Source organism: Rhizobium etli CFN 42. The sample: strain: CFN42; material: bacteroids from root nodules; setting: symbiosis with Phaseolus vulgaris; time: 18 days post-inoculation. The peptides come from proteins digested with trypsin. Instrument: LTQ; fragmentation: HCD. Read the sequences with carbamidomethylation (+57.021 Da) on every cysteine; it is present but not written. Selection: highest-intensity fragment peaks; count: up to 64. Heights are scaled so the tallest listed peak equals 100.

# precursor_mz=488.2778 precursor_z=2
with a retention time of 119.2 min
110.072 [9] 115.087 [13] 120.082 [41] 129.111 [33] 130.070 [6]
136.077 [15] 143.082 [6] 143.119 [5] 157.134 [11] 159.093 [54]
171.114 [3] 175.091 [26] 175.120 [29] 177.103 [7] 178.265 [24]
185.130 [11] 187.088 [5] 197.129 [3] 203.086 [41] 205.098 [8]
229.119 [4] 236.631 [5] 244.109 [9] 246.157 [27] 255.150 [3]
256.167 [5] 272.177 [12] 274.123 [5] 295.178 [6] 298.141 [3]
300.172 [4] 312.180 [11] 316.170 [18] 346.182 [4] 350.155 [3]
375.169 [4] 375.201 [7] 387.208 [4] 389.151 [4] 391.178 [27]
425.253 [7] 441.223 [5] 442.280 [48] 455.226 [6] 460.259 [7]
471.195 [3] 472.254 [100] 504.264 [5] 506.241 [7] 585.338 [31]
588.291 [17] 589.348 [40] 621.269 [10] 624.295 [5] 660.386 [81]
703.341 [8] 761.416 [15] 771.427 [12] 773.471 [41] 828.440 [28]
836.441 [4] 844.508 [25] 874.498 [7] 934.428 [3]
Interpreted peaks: y1 (175.120) | y4 (442.280) | y5 (589.348) | y5++ (295.178) | y6 (660.386) | y7 (773.471) | y8 (844.508) | b2 (203.086) | b3 (316.170) | b4 (387.208) | y4-NH3 (425.253) | a2 (175.091) | int(AIA) (256.167) | imm(F) (120.082)
Sequences that fit: {"MAIAFPAVR": "99%"}
Chemical formula: C45H74N12O10S | Share of listed intensity explained: 40% | Protein match: DNA mismatch repair protein MutL (mutL, Q2KBX7) | Protein positions: 175-183 | Neutral mass: 974.541 Da